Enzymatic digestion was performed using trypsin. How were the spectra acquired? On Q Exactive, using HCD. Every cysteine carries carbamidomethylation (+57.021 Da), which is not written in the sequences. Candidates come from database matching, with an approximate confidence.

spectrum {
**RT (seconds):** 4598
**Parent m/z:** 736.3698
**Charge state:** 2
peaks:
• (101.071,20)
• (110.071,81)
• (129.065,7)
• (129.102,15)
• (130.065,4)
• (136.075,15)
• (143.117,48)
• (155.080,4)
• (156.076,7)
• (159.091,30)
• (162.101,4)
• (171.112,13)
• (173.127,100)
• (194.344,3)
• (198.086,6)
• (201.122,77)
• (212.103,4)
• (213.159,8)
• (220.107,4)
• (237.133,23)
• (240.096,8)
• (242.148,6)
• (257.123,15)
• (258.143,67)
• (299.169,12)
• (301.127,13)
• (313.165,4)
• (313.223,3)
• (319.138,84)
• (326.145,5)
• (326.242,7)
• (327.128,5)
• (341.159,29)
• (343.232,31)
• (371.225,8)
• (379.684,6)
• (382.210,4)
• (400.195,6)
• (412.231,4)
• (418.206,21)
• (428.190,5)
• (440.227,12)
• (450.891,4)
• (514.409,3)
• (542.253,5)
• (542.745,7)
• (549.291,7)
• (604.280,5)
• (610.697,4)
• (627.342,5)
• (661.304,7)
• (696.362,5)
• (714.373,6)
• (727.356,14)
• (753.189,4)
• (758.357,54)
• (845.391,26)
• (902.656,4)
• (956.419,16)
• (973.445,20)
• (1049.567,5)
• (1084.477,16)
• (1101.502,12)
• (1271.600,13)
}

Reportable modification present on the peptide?
None.

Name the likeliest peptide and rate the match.
SLGIQQSPGWVHY (confident, 99%)

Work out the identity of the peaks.
173.127 a2
319.138 y2
110.071 imm. H
201.122 b2
258.143 b3
758.357 y6
143.117 LG-CO internal
343.232 a4
159.091 imm. W
341.159 PGW internal
845.391 y7
237.133 VH internal
418.206 y3
973.445 y8
101.071 imm. Q
956.419 y8-NH3
1084.477 y9-NH3
257.123 QQ internal
136.075 imm. Y
727.356 prec-H2O++
171.112 LG internal
301.127 y2-H2O
1271.600 y11
299.169 GIQ internal
1101.502 y9
440.227 PGWV internal
371.225 b4
661.304 y5
542.745 y9-NH3++
242.148 IQ internal
400.195 y3-H2O
714.373 b7
379.684 y6++
428.190 SPGW internal
604.280 y4
696.362 b7-H2O
627.342 b6
542.253 y9-H2O++
155.080 PG internal

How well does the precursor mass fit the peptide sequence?
By calculation the m/z is 736.3701, which means an error of -0.4 ppm.

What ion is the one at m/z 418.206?
The peak at m/z 418.206 is y3: the last 3 residues (VHY), charge 1+.